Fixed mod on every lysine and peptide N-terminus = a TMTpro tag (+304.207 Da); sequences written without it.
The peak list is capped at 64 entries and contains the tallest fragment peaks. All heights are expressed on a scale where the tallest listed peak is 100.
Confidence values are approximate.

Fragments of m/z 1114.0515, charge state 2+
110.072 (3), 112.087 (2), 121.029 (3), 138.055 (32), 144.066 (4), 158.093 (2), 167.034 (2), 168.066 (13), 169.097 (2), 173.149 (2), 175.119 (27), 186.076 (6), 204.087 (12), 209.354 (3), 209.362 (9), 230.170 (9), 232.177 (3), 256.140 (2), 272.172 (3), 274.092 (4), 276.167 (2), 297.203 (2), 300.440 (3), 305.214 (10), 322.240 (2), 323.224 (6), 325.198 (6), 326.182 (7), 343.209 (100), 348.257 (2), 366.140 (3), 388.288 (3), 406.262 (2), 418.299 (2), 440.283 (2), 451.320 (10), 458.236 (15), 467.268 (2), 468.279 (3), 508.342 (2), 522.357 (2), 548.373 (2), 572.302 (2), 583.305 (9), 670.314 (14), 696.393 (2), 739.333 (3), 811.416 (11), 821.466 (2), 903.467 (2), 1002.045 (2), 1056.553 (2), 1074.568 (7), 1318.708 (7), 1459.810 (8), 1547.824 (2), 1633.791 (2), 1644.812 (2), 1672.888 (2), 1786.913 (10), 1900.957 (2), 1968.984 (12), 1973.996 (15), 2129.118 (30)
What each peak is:
ion	m/z
y1	175.12
y3	343.21
y4	458.24
y6	670.31
b1	468.28
b2	583.31
b3	696.39
b4	811.42
y1-NH3	158.09
y3-H2O	325.20
y3-NH3	326.18
y7-H3PO4	739.33
y9-H3PO4	1318.71
b7-H3PO4	1459.81
b10-H3PO4	1786.91
a1	440.28
internal PA	169.10
imm. R-NH3	112.09
whole tag	305.21
Proposed peptides:
* YDLDFKS(+79.97)PDDPAR (very high)
Calculated monoisotopic mass: 2226.0855 Da
Cleavages seen: 8 of 12
Source protein: Beta-enolase (ENO3, P13929)
Residues: 257-269
Taxon: Homo sapiens
Precursor neutral mass: 2226.088 Da
Stretches of unproven order: F5-S7, P8-D9, P11-A12

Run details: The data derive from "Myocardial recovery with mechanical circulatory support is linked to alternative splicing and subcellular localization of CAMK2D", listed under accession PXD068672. Species: Homo sapiens. SP3 digestion with Lys-C/trypsin, serial TiO2 then Fe-NTA phosphopeptide enrichment, TMTpro labelling, high-pH reversed-phase fractionation into 12 fractions, nanoLC C18 on Q Exactive HF-X, MS2 by HCD. Proteolysis was carried out with trypsin. Instrument of acquisition: Q Exactive HF-X. The peak lists were processed by MaxQuant, which moves fragments of known charge to their 1+ m/z.